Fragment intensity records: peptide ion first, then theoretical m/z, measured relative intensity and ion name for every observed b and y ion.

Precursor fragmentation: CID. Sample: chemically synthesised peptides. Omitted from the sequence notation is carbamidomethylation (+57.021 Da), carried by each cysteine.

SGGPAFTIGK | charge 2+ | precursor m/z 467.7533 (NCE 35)
145.0608[3] b2
147.1128[1] y1
202.0822[7] b3
204.1343[15] y2
299.1350[1] b4
317.2183[8] y3
367.2158[66] y7^2
370.1721[9] b5
395.7265[100] y8^2
418.2660[26] y4
424.2372[5] y9^2
517.2405[15] b6
565.3344[20] y5
618.2882[4] b7
636.3715[8] y6
731.3723[11] b8
733.4243[25] y7
788.3937[2] b9
790.4457[20] y8
847.4672[3] y9

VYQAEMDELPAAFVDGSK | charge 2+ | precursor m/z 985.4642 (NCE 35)
391.1976[2] b3
406.1932[4] y4
462.2347[2] b4
505.2617[6] y5
591.2773[4] b5
652.3301[12] y6
722.3178[5] b6
723.3672[8] y7
794.4043[2] y8
837.3447[6] b7
854.3984[7] y16^2
891.4570[100] y9
966.3873[11] b8
1004.5411[20] y10
1079.4714[44] b9
1133.5837[9] y11
1247.5613[2] b11
1248.6107[18] y12
1318.5984[7] b12
1379.6511[12] y13
1465.6667[4] b13
1508.6937[5] y14
1564.7352[3] b14
1579.7308[5] y15

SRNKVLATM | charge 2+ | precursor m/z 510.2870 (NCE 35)
150.0583[8] y1
244.1404[6] b2
251.1060[64] y2
322.1431[8] y3
349.7190[11] b6^2
358.1833[6] b3
385.2376[33] b7^2
435.7614[67] b8^2
486.2783[22] b4
585.3467[47] b5
698.4308[86] b6
769.4679[100] b7
776.4335[6] y7
870.5156[6] b8